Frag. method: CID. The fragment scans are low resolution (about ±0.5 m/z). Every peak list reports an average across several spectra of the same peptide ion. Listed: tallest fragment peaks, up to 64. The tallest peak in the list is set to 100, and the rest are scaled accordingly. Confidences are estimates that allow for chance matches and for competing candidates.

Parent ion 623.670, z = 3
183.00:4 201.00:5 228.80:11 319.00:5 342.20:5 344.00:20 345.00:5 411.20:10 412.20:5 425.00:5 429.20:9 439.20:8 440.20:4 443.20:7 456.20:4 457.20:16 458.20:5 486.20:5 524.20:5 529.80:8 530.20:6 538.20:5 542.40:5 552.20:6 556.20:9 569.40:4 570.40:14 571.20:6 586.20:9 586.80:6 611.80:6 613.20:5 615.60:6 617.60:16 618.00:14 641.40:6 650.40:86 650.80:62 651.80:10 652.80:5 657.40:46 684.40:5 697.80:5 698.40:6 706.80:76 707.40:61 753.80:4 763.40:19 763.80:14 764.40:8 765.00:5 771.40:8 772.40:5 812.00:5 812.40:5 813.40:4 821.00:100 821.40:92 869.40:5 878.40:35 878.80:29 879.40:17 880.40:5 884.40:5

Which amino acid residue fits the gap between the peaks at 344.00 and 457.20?
Difference 113.20, in line with leucine or isoleucine (L/I) (residue mass 113.08).

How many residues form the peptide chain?
18 residues in total.

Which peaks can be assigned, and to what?
456.20 y4+, 569.40 y5+, 684.40 y6+, 771.40 y7+, 884.40 y8+, 486.20 y9++, 529.80 y10++, 650.40 y13++, 706.80 y14++, 763.40 y15++, 821.00 y16++, 878.40 y17++, 344.00 b3+, 457.20 b4+, 570.40 b5+, 201.00 a2+, 429.20 a4+, 228.80 y4++ or b2+, 439.20 y4-NH3+ or b4-H2O+, 586.20 y11++ or y17+++, 617.60 parent-H2O+++, 458.20 b4+ isotope, 772.40 y7+ isotope

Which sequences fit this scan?
IDDLLGALSSLSDLHATK
Confidence: 99%

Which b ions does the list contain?
b3, b4 and b5.

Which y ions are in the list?
y4, y5, y6, y7, y8, y9, y10, y13, y14, y15, y16 and y17.

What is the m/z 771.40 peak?
The peak at m/z 771.40 is assigned to y7+, which represents the last 7 residues (SDLHATK), charge 1+.